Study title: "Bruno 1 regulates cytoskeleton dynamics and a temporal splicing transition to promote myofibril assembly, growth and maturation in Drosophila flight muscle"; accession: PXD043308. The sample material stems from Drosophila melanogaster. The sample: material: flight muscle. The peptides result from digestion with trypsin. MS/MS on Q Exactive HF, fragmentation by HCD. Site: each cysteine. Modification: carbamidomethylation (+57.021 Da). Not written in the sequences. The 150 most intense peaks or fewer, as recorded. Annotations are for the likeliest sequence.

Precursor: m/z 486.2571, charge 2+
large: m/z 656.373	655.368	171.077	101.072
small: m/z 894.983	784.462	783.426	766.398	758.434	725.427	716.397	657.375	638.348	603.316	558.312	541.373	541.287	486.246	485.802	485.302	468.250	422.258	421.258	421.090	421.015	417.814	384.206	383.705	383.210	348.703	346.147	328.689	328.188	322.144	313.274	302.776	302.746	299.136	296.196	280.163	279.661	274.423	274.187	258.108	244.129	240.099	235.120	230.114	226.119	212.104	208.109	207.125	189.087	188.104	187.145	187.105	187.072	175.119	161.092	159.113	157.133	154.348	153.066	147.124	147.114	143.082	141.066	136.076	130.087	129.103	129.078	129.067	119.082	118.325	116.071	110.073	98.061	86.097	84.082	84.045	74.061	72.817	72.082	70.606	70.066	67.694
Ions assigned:
175.119 → y1+
274.187 → y2+
421.258 → y3+
558.312 → y4+
279.661 → y4++
655.368 → y5+
328.188 → y5++
783.426 → y6+
189.087 → b2+
541.287 → y4-NH3+
638.348 → y5-NH3+
766.398 → y6-NH3+
383.705 → y6-NH3++
171.077 → b2-H2O+
299.136 → b3-H2O+
161.092 → a2+
207.125 → int PH-CO
212.104 → int TQ-H2O
226.119 → int QP
230.114 → int TQ
235.120 → int PH
384.206 → int HFV
70.066 → immonium P
72.082 → immonium V
74.061 → immonium T
84.045 → immonium Q-NH3
101.072 → immonium Q
110.073 → immonium H
280.163 → y4++ iso1
328.689 → y5++ iso1
422.258 → y3+ iso1
656.373 → y5+ iso1
657.375 → y5+ iso2
Call: STQPHFVR (almost certain)
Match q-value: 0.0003
Measured neutral mass: 970.500 Da
Order taken from the database: S1-T2